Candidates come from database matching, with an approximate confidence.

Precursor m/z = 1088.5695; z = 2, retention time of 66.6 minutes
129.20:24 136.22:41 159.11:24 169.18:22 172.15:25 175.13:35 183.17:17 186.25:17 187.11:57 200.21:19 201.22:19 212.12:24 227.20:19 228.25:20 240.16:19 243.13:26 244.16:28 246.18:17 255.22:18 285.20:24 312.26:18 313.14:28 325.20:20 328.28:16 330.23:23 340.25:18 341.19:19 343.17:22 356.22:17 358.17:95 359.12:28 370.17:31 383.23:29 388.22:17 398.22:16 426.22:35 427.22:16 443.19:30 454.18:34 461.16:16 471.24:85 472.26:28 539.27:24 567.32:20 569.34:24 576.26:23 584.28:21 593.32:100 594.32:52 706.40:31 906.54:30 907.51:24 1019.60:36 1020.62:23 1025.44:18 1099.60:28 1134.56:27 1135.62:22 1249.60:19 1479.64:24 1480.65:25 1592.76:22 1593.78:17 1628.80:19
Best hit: DAGNIIIDDDDISLLPLHAR
Confidence in the match: 0.99
Modifications: none | Monoisotopic mass: 2175.1172 Da | Intensity explained: 60% | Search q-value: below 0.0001 | From protein: Lipopolysaccharide export system ATP-binding protein LptB (lptB, P0A9V3) | Location: 56-75
Explained peaks:
159.11 a2+
169.18 b2-H2O+
175.13 y1+
187.11 b2+
244.16 b3+
246.18 y2+
330.23 a4+
341.19 b4-NH3+
358.17 b4+
359.12 b4+ 13C
383.23 y3+
443.19 a5+
454.18 b5-NH3+
471.24 b5+
472.26 b5+ 13C
567.32 b6-NH3+
576.26 y5-NH3+
584.28 b6+
593.32 y5+
594.32 y5+ 13C
706.40 y6+
906.54 y8+
1019.60 y9+
1020.62 y9+ 13C
1025.44 b10-NH3+
1134.56 y10+
1135.62 y10+ 13C
1249.60 y11+
1479.64 y13+
1480.65 y13+ 13C
1592.76 y14+
1593.78 y14+ 13C

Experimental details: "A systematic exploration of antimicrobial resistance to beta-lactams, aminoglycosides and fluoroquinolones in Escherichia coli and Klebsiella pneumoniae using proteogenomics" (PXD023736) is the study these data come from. Organism of origin: Escherichia coli. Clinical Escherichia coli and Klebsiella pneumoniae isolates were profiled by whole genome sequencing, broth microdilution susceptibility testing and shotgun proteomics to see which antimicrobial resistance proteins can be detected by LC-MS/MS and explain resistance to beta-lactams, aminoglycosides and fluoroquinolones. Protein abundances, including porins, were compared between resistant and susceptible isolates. The sample: material: cell pellet; medium: Mueller-Hinton II broth; time: overnight culture. The protein sample was treated with trypsin for digestion. Spectra from Orbitrap Fusion Lumos, fragmentation method HCD. The fragment scans are low resolution (about ±0.5 m/z).